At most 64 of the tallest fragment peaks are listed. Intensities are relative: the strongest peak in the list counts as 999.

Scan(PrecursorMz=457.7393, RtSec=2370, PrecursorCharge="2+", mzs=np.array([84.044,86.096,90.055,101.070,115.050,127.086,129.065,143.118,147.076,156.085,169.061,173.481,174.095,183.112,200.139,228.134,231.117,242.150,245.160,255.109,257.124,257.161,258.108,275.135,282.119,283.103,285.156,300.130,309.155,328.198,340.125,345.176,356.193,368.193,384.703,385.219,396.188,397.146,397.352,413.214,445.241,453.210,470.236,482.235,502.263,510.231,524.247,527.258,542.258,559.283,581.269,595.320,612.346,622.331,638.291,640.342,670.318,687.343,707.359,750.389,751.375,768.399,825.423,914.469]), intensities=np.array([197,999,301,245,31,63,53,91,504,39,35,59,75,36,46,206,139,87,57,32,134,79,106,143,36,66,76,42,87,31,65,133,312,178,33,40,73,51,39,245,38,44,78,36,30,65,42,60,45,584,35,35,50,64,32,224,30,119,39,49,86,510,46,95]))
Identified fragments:
ion	m/z
Imm-L/I	86.10
y7	559.28
b9	768.40
y2	147.08
b4	356.19
y1	90.06
Imm-Q	101.07
b5	413.21
b8	640.34
b3	228.13
Imm-Q-NH3	84.04
y3	275.14
y3-H2O	257.12
y8	687.34
y3-NH3	258.11
precursor	914.47
internal-IQ	242.15
b9-NH3	751.38
b6	470.24
internal-GGGI	285.16
b5-NH3	396.19
b7-NH3	510.23
b8-H2O	622.33
b7	527.26
y2-H2O	129.07
a8	612.35
b9-H2O	750.39
b10	825.42
a3	200.14
y7-NH3	542.26
b6-NH3	453.21
internal-QGGG	300.13
a5	385.22
y5	445.24
a4	328.20
b2	115.05
y8-NH3	670.32
y6	502.26
Rank 1: GGIQGGGIQGA
Est. probability: 0.99
PTMs: none; Molecular formula: C37H63N13O14; Error: +2.5 ppm; Backbone bonds with an ion: 9 of 10; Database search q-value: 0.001; Source protein: Cleavage stimulation factor subunit 2 tau variant (CSTF2T, Q9H0L4); Observed mass: 913.464 Da

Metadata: Organism(s): Homo sapiens. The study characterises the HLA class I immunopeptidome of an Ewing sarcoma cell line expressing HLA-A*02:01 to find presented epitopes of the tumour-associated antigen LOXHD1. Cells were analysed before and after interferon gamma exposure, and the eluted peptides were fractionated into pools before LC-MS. The sample: run type: fraction series; strain: SK-N-MC expressing HLA-A*02:01; material: cells; health: Ewing sarcoma; treatment: untreated; extract: HLA class I peptides (bb7.2 immunoprecipitation); fraction: 10. No protease step here; the peptides were measured undigested. The experiment used Orbitrap Fusion as its mass spectrometer.